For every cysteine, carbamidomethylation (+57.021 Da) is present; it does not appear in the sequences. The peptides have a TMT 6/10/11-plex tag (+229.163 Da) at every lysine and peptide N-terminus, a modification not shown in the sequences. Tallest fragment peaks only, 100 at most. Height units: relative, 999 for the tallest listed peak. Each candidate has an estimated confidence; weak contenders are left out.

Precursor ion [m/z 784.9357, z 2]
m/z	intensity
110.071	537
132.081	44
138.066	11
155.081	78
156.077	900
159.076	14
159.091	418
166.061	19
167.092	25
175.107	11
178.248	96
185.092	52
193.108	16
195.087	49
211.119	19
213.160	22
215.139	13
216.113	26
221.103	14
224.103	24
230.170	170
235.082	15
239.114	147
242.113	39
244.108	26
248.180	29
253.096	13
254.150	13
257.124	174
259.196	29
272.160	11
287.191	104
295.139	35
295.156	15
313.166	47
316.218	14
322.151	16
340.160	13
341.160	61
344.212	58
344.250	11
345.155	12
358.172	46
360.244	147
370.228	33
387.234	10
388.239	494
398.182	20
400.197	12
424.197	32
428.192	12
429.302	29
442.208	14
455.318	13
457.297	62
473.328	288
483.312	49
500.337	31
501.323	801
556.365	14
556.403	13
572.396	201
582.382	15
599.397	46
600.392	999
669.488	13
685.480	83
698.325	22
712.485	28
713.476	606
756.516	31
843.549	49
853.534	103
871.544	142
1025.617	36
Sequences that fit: {"GTIVLASPGWTTH": "99%"}
Intensity explained: 89%
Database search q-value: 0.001
Protein: Prostaglandin reductase 1 (PTGR1, Q14914)
Protein positions: 82-94
Neutral mass: 1567.857 Da
Termini: one end was not made by the enzyme
Order not shown by the fragments: A6-S7, P8-G9
Assigned peaks:
156.077: y1
257.124: y2
358.172: y3
698.325: y6
287.191: b1
388.239: b2
501.323: b3
600.392: b4
713.476: b5
871.544: b7
1025.617: b9
138.066: y1-H2O
239.114: y2-H2O
340.160: y3-H2O
370.228: b2-H2O
483.312: b3-H2O
582.382: b4-H2O
853.534: b7-H2O
259.196: a1
360.244: a2
473.328: a3
572.396: a4
685.480: a5
843.549: a7
155.081: internal PG
159.076: internal AS
185.092: internal SP
213.160: internal IV
215.139: internal TI
216.113: internal GW-CO
224.103: internal SPG-H2O
242.113: internal SPG
244.108: internal GW
254.150: internal LAS-H2O
272.160: internal LAS
341.160: internal PGW
345.155: internal GWT
428.192: internal SPGW
442.208: internal PGWT
110.071: H immonium
159.091: W immonium
230.170: tag ion

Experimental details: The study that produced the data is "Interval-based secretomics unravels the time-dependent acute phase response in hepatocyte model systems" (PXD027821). Source organism: Homo sapiens. Digestion enzyme: trypsin. Instrument for these spectra: Q Exactive.